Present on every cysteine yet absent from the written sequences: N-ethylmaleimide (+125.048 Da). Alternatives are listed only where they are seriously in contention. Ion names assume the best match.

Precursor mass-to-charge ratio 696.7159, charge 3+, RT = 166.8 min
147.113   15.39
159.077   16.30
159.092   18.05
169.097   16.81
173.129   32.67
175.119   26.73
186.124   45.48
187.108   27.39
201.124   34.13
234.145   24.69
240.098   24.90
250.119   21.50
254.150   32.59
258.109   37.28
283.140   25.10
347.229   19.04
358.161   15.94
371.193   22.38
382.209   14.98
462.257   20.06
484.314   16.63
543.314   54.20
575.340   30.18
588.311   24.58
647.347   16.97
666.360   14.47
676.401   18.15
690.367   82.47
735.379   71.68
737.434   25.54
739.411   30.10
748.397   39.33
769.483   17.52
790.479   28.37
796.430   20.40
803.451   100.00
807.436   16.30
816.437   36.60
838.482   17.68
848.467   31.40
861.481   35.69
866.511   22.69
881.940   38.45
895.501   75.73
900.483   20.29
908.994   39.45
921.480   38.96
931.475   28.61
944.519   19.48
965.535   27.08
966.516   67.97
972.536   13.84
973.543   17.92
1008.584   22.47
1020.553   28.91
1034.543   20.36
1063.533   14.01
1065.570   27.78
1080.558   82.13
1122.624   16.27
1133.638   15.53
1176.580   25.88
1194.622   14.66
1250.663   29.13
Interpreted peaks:
  147.113 y1+ +K
  234.145 y2+ +S
  347.229 y3+ +L
  462.257 y4+ +D
  575.340 y5+ +L
  690.367 y6+ +D
  803.451 y7+ +L
  966.516 y8+ +Y
  1080.558 y9+ +N
  1250.663 y11+ +GI
  816.437 y15++
  908.994 y17++ +GK
  965.535 y18++ +I
  159.077 b2+ +GT
  739.411 b8+
  838.482 b9+ +V
  895.501 b10+ +G
  1008.584 b11+ +I
  1122.624 b12+ +N
  1063.533 y9-NH3+
  666.360 y12-H2O++
  807.436 y15-H2O++
  900.483 y17-NH3++
  254.150 b3-H2O+
  748.397 b15-H2O++
  173.129 int(LS-CO)
  186.124 int(GK)
  201.124 int(LS)
  283.140 int(PGQ)
  382.209 int(PGQV)
Interpretation: GTIGKPGQVGINYLDLDLSK (prob. 0.99)
Modified residues: none | Precursor mass error: -0.2 ppm | Cleavages seen: 15 of 19 | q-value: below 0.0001 | Stretches of unproven order: G1-T2, G4-K5, P6-Q8

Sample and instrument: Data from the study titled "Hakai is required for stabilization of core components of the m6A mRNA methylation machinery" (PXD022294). Species of origin: Drosophila melanogaster. Enzyme: trypsin. The measurements used Q Exactive Plus as the mass spectrometer and HCD for fragmentation.